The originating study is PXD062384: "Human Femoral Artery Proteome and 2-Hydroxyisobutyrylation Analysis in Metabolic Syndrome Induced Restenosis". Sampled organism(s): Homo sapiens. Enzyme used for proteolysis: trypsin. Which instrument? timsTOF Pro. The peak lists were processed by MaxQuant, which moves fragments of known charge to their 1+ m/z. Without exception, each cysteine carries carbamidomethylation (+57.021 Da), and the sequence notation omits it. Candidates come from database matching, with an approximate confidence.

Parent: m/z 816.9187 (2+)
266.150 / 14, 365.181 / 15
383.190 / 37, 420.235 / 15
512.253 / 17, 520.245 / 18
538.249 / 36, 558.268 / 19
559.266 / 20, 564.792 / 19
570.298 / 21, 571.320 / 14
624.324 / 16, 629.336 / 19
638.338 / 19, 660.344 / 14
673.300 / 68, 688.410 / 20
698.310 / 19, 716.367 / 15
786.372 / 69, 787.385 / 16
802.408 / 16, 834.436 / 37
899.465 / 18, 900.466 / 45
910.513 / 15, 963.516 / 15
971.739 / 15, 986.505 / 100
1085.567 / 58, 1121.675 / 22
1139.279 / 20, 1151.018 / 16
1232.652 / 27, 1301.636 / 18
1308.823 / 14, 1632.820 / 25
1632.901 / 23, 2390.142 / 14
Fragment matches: 558.268: y4+, 673.300: y5+, 786.372: y6+, 899.465: y7+, 986.505: y8+, 1085.567: y9+, 1232.652: y10+, 660.344: y11++, 1301.636: y11-H2O+, 383.190: b4-H2O+, 629.336: b6-H2O+, 716.367: b7-H2O+
Putative peptide: EALSFVSLIDGYYR
Conf.: 0.99
Modifications: none; Molecular formula: C76H113N17O23; Monoisotopic mass: 1631.8195 Da; Matched intensity: 45%; Source protein: Tyrosine-protein kinase JAK2 (JAK2, O60674); Location: 361-374; Organism: Homo sapiens